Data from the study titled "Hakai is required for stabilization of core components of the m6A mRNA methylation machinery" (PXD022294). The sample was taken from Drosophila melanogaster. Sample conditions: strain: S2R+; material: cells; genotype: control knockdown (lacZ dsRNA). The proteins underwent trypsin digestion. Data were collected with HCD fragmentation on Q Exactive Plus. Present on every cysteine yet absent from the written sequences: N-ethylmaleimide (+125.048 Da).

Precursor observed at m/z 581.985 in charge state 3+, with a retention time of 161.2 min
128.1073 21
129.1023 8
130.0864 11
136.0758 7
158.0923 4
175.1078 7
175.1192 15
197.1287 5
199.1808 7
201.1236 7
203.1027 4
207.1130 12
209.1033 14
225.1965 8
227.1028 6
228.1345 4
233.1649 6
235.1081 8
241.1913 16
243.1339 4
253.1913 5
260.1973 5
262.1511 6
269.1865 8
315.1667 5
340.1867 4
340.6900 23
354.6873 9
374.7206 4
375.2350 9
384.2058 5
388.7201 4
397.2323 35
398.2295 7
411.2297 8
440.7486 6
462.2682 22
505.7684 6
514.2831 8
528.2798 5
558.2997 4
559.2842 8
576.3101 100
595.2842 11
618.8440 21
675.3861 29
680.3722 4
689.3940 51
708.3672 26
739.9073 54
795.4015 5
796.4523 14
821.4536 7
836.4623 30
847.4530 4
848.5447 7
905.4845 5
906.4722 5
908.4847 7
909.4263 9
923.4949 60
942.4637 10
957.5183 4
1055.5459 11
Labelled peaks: y1 (175.1192), y2 (262.1511), y3 (375.2350), y4 (462.2682), y5 (576.3101), y6 (689.3940), y7 (836.4623), y8 (923.4949), b2 (209.1033), b5 (595.2842), b6 (708.3672), b6++ (354.6873), b7 (821.4536), b7++ (411.2297), b8 (908.4847), b9 (1055.5459), b9++ (528.2798), y1-NH3 (158.0923), y5-H2O (558.2997), y5-NH3 (559.2842), y8-H2O (905.4845), y8-NH3 (906.4722), a6 (680.3722), IS internal (201.1236), SF-CO internal (207.1130), IN internal (228.1345), SF internal (235.1081), EI internal (243.1339), INS internal (315.1667)
Interpretation: AHKEEIISFINSLSR
Confidence in the match: 99%
Mods: none; Chemical formula: C77H126N22O24; Monoisotopic mass: 1742.9315 Da; Bond coverage: 11 of 14; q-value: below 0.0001; Protein: VWFA and cache domain-containing protein CG16868 (CG16868, Q5BI42); Residues: 387-401; Protein's organism: Drosophila melanogaster; Measured neutral mass: 1742.933 Da